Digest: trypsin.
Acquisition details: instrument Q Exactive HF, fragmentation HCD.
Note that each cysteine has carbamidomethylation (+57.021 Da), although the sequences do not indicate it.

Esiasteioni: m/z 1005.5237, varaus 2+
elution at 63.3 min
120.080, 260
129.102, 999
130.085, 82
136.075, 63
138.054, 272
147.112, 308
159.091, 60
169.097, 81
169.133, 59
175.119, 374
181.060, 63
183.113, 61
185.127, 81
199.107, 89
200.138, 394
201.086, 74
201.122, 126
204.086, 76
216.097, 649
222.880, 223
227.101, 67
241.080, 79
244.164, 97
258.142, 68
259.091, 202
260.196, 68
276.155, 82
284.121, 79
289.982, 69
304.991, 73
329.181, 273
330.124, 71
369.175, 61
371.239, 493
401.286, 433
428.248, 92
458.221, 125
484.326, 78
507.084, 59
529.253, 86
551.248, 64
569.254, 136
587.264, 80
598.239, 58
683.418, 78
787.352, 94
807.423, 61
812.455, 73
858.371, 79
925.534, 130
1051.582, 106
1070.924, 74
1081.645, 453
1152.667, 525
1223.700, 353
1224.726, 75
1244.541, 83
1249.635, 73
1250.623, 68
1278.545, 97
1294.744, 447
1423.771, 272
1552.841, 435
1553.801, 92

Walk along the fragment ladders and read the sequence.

Neutral mass 2009.033 Da (precursor m/z 1005.5237, 2+).

y ladder, read from the C-terminal end, beginning with water plus a proton (19.018):
y1 175.119: +156.101 = R
y3 371.239: +196.120 = maybe P + V; order not shown
y4 484.326: +113.087 = L/I
y6 683.418: +199.092 = maybe A + Q; order not shown
y7 812.455: +129.037 = E
y8 925.534: +113.079 = L/I
y 1152.667: +227.133 = maybe A + R, or L/I + N, or Q + V; order not shown
y 1223.700: +71.033 = A
y 1294.744: +71.044 = A
y 1423.771: +129.027 = E
The last y ion falls 586.27 short of MH+, which corresponds to a stretch of undetermined residues

Reading from the N-terminal end, the b series starts at a proton (1.007):
b2 259.091: +258.084 = a mass that would fit E + E
b3 330.124: +71.033 = A
b4 458.221: +128.097 = K
b5 587.264: +129.043 = E
b7 787.352: +200.088 = maybe A + E; order not shown
b8 858.371: +71.019 = A

So far the sequence reads <258.084>AKEEAA<227.133>LE<199.092>L<196.120>R, with masses in place of the unread parts. Mass does not tell L from I, so L stands for either.

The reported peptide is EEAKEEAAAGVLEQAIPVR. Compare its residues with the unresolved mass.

258.084 = EE (calculated 258.085)
227.133 = AGV (calculated 227.127)
199.092 = QA (calculated 199.096)
196.120 = PV (calculated 196.121)
Whole peptide: calculated 2009.043 Da, measured 2009.033.

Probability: 0.99
Assigned peaks:
  175.119 y1
  371.239 y3
  484.326 y4
  683.418 y6
  812.455 y7
  925.534 y8
  1081.645 y10
  1152.667 y11
  1223.700 y12
  1294.744 y13
  1423.771 y14
  1552.841 y15
  259.091 b2
  330.124 b3
  458.221 b4
  587.264 b5
  787.352 b7
  858.371 b8
  241.080 b2-H2O
  569.254 b5-H2O
  185.127 internal AI
  200.138 internal AK
  201.086 internal EA
  258.142 internal KE
  329.181 internal EAK